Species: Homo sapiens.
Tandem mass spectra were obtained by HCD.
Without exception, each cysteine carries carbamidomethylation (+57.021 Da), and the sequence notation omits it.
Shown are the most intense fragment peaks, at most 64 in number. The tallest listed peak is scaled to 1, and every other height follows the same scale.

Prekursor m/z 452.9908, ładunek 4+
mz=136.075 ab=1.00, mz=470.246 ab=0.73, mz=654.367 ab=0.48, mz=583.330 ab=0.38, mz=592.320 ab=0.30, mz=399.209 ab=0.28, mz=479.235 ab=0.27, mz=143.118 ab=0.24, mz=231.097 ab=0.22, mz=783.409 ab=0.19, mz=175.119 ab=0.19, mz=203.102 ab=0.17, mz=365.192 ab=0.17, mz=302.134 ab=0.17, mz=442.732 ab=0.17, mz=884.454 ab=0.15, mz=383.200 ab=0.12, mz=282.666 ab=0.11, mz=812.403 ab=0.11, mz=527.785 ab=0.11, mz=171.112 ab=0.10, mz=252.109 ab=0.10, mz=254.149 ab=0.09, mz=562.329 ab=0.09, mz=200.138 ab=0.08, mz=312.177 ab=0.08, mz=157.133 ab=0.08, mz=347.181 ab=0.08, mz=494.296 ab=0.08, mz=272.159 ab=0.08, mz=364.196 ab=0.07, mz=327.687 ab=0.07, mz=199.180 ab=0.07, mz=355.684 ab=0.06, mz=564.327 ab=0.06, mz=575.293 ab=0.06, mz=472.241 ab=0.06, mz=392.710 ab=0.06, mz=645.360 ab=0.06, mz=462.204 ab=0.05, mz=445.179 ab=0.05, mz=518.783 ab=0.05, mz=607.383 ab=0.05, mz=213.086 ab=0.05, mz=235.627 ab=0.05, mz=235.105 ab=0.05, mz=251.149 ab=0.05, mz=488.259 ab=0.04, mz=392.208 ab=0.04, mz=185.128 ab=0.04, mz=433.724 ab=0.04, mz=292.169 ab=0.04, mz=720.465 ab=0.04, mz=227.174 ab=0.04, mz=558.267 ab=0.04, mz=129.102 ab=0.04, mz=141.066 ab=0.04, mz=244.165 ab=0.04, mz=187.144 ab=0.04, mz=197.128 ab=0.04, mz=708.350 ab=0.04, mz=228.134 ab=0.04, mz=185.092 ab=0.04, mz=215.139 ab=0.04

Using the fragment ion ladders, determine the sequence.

Neutral precursor mass: 1807.934 Da, from m/z 452.9908 at charge 4+.

The y-ion series, read from the C-terminus, with a start of 19.018 (water plus a proton):
y1 175.119: +156.101 = R
y2 312.177: +137.058 = H
y3 399.209: +87.032 = S
y4 470.246: +71.037 = A
y5 583.330: +113.084 = L/I
y6 654.367: +71.037 = A
y7 783.409: +129.042 = E
y8 884.454: +101.045 = T
From the final y ion to the full peptide (MH+): 924.49 = a gap, not read here

b ions in order from the N-terminus, measured from a proton (1.007):
b2 228.134: +227.127 = a mass that would fit A + R, or L/I + N, or Q + V
b3 365.192: +137.058 = H
b4 479.235: +114.043 = N
b5 592.320: +113.085 = L/I
b7 812.403: +220.083 = a mass that would fit G + Y

From b 812.403, y 884.454 and the neutral mass: 113.09 = L/I

Sequence with mass gaps: [gap 227.127]HNL[gap 220.083]LTEALASHR. I and L are not distinguished.

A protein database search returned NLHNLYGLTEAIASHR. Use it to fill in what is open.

NL accounts for the 227.127 gap (calc. 227.127).
YG accounts for the 220.083 gap (calc. 220.085).
Its calculated mass is 1807.933 Da, and the precursor gives 1807.934.

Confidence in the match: 0.99
Fragment annotation: 175.119: y1 | 312.177: y2 | 399.209: y3 | 470.246: y4 | 235.627: y4++ | 583.330: y5 | 292.169: y5++ | 654.367: y6 | 327.687: y6++ | 783.409: y7 | 392.208: y7++ | 884.454: y8 | 442.732: y8++ | 527.785: y10++ | 228.134: b2 | 365.192: b3 | 479.235: b4 | 592.320: b5 | 812.403: b7 | 383.200: y7-H2O++ | 433.724: y8-H2O++ | 518.783: y10-H2O++ | 347.181: b3-H2O | 462.204: b4-NH3 | 575.293: b5-NH3 | 200.138: a2 | 564.327: a5 | 143.118: int(GL-CO) | 157.133: int(AI-CO) | 171.112: int(GL) | 185.128: int(AI) | 187.144: int(LT-CO) | 197.128: int(LT-H2O) | 203.102: int(TE-CO) | 213.086: int(TE-H2O) | 215.139: int(LT) | 231.097: int(TE) | 251.149: int(LH) | 252.109: int(HN) | 254.149: int(GLT-H2O) | 272.159: int(GLT) | 302.134: int(TEA) | 136.075: Imm-Y